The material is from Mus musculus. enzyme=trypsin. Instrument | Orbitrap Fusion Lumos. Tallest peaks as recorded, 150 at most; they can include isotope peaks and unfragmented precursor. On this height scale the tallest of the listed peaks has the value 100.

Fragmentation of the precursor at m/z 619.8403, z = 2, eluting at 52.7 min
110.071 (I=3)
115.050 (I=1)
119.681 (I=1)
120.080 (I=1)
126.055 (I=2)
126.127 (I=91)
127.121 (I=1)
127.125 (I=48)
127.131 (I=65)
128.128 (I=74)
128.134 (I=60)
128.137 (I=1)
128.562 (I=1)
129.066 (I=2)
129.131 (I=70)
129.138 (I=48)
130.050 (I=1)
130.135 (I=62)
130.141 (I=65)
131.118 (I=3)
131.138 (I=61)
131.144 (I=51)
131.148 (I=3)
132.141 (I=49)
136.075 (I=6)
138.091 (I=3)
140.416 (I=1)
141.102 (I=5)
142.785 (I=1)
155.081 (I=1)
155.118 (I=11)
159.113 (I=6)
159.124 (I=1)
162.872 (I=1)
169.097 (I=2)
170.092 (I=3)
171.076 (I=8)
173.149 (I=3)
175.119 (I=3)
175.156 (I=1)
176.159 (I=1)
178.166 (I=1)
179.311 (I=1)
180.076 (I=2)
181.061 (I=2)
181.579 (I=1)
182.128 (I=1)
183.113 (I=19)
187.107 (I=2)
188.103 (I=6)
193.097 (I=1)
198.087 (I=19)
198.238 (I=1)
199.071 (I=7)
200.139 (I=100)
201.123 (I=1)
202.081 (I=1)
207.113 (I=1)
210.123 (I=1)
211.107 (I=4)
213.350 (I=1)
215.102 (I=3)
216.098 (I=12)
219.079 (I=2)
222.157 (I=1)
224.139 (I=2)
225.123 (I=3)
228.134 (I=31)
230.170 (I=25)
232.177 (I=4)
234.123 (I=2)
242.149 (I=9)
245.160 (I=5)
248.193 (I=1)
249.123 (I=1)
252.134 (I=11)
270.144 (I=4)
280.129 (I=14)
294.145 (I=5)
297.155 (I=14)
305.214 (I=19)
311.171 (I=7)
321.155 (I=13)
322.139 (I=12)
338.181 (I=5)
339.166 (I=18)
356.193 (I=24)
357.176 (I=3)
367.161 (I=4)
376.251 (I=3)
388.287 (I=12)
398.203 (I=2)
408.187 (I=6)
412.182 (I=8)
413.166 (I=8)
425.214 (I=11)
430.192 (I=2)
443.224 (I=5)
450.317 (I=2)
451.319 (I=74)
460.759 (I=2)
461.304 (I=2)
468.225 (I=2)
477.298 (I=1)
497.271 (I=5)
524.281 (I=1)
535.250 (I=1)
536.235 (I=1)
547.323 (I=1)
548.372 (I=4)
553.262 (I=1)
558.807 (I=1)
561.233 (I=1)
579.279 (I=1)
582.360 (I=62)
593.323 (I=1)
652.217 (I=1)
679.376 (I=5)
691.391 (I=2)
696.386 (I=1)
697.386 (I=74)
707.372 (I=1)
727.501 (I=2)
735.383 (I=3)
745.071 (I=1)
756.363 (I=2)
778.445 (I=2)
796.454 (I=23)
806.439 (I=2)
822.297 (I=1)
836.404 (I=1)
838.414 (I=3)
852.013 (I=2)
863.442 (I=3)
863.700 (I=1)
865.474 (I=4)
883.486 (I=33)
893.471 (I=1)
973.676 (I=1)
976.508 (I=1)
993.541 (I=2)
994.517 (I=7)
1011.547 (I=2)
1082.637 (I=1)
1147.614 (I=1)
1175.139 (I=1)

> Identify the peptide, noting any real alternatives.
NLQSVDMK(+304.21) (0.99)

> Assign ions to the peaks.
| m/z | ion |
|---|---|
| 126.127 | tag reporter |
| 127.121 | tag reporter |
| 127.125 | tag reporter |
| 127.131 | tag reporter |
| 128.128 | tag reporter |
| 128.134 | tag reporter |
| 128.137 | tag reporter |
| 129.131 | tag reporter |
| 129.138 | tag reporter |
| 130.135 | tag reporter |
| 130.141 | tag reporter |
| 131.138 | tag reporter |
| 131.144 | tag reporter |
| 131.148 | tag reporter |
| 132.141 | tag reporter |
| 159.113 | int SV-CO |
| 169.097 | int SV-H2O |
| 187.107 | int SV |
| 188.103 | int QS-CO |
| 198.087 | int QS-H2O |
| 200.139 | a(2) |
| 210.123 | b(2)-H2O |
| 211.107 | b(2)-NH3 |
| 215.102 | int VD |
| 216.098 | int QS |
| 228.134 | b(2) |
| 242.149 | int LQ |
| 305.214 | cleaved tag |
| 338.181 | b(3)-H2O |
| 339.166 | b(3)-NH3 |
| 356.193 | b(3) |
| 425.214 | b(4)-H2O |
| 430.192 | int QSVD |
| 443.224 | b(4) |
| 451.319 | y(1) |
| 497.271 | y(6)-H2O++ |
| 524.281 | b(5)-H2O |
| 582.360 | y(2) |
| 679.376 | y(3)-H2O |
| 697.386 | y(3) |
| 778.445 | y(4)-H2O |
| 796.454 | y(4) |
| 865.474 | y(5)-H2O |
| 883.486 | y(5) |
| 993.541 | y(6)-H2O |
| 994.517 | y(6)-NH3 |
| 1011.547 | y(6) |

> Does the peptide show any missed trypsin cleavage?
The peptide contains none.